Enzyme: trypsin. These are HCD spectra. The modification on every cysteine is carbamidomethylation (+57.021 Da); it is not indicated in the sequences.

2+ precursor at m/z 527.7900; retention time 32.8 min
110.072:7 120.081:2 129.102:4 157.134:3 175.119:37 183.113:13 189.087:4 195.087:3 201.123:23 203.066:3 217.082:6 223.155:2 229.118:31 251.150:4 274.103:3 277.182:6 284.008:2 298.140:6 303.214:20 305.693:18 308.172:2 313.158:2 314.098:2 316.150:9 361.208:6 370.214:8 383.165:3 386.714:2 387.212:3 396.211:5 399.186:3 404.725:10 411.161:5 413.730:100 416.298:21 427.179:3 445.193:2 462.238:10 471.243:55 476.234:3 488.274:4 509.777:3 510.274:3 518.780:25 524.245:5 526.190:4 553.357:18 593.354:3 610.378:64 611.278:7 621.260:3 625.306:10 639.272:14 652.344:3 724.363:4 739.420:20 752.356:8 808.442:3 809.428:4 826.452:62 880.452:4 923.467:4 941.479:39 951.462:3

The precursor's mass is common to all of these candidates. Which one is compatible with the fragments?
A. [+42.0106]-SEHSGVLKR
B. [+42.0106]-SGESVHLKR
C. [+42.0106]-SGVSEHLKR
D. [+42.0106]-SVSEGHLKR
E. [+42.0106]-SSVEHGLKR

Candidate D. Matched ions (b and y): 6 for A, 8 for B, 8 for C, 17 for D and 13 for E.

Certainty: strong
Peaks accounted for:
y(1): 175.119
y(2): 303.214
y(3): 416.298
y(4): 553.357
y(4)++: 277.182
y(5): 610.378
y(5)++: 305.693
y(6): 739.420
y(6)++: 370.214
y(7): 826.452
y(7)++: 413.730
b(2): 229.118
b(3): 316.150
b(4): 445.193
b(6): 639.272
b(7): 752.356
b(8): 880.452
y(5)-NH3: 593.354
y(6)-H2O++: 361.208
y(7)-H2O: 808.442
y(7)-NH3: 809.428
y(7)-H2O++: 404.725
b(3)-H2O: 298.140
b(4)-H2O: 427.179
b(6)-H2O: 621.260
a(2): 201.123
a(6): 611.278
a(7): 724.363
parent-H2O++: 518.780
internal SE-CO: 189.087
internal GH: 195.087
internal SE: 217.082
internal HL-CO: 223.155
internal HL: 251.150
internal SEG: 274.103
internal GHL: 308.172
internal SEGH: 411.161
Imm-H: 110.072